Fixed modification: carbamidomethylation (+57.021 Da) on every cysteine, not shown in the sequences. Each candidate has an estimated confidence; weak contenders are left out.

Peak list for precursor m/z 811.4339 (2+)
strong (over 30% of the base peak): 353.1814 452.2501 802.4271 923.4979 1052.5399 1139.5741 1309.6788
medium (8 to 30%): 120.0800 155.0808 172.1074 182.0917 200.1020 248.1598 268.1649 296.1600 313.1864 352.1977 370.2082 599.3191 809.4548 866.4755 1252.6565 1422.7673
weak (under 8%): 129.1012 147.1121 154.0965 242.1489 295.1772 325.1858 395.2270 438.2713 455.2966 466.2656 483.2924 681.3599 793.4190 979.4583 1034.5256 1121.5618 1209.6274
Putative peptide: QALGLSEGGPLFGFTK, firm
Modifications: none; Formula: C75H116N18O22; Mass error: +1.3 ppm; From protein: Photosystem II 22 kDa protein, chloroplastic (KIW84_052636, A0A0N7BU01); Measured neutral mass: 1620.853 Da; Order not shown by the fragments: Q1-A2, P10-L11
Fragment matches:
mz,ion
147.1121,y1+
248.1598,y2+
395.2270,y3+
452.2501,y4+
599.3191,y5+
809.4548,y7+
866.4755,y8+
923.4979,y9+
1052.5399,y10+
1139.5741,y11+
1252.6565,y12+
1309.6788,y13+
1422.7673,y14+
200.1020,b2+
313.1864,b3+
370.2082,b4+
483.2924,b5+
129.1012,y1-H2O+
1034.5256,y10-H2O+
1121.5618,y11-H2O+
182.0917,b2-H2O+
295.1772,b3-H2O+
296.1600,b3-NH3+
352.1977,b4-H2O+
353.1814,b4-NH3+
466.2656,b5-NH3+
681.3599,b7-H2O+
1209.6274,b13-H2O+
172.1074,a2+
455.2966,a5+
802.4271,precursor-H2O++
155.0808,internal GP
242.1489,internal ALG
268.1649,internal GPL
325.1858,internal GGPL
120.0800,Imm-F

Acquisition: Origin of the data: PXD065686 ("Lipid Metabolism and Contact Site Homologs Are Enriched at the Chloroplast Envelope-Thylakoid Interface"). Biological source: Lathyrus oleraceus. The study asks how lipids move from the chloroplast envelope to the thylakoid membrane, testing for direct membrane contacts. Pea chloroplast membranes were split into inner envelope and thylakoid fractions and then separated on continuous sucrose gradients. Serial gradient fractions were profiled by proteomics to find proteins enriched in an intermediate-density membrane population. Sample details: material: chloroplast membrane fraction; extract: sucrose gradient membrane fraction, in-gel tryptic digest. The protein sample was treated with trypsin for digestion. Note that the instrument was Orbitrap Eclipse.